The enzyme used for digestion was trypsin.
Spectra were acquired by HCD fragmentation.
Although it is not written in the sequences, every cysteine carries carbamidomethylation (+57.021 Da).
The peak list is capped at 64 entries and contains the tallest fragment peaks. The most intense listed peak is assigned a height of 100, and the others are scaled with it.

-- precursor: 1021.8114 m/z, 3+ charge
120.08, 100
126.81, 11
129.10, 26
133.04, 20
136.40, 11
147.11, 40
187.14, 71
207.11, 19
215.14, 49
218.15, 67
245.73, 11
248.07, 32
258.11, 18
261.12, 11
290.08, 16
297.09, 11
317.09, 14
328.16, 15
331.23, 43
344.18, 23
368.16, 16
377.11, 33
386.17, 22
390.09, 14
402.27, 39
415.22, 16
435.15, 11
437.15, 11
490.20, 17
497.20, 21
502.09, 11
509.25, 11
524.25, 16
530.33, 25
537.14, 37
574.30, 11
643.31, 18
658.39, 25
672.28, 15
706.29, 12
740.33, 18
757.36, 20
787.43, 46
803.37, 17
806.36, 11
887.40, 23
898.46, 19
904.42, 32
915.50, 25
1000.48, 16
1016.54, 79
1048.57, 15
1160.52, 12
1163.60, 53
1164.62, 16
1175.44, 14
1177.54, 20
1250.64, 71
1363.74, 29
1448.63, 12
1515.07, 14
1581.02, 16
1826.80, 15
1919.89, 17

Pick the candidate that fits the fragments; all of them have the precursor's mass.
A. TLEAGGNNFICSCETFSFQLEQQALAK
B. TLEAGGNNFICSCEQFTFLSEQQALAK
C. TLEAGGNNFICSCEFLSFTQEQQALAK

Which one? C, TLEAGGNNFICSCEFLSFTQEQQALAK. Count the b and y ions that match: 14 for A, 14 for B and 17 for C.

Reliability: almost certain, 99%
Ions assigned:
147.11  y1+
218.15  y2+
331.23  y3+
402.27  y4+
530.33  y5+
658.39  y6+
787.43  y7+
915.50  y8+
1016.54  y9+
1163.60  y10+
1250.64  y11+
215.14  b2+
344.18  b3+
415.22  b4+
643.31  b7+
904.42  b9+
1177.54  b11+
129.10  y1-H2O+
898.46  y8-NH3+
740.33  b8-NH3+
1000.48  b10-NH3+
187.14  a2+
248.07  int CS
258.11  int QE
290.08  int CE
328.16  int QQA
368.16  int QEQ-H2O
377.11  int SCE
386.17  int QEQ
437.15  int CEF
537.14  int CSCE
120.08  F immonium
133.04  C(cam) immonium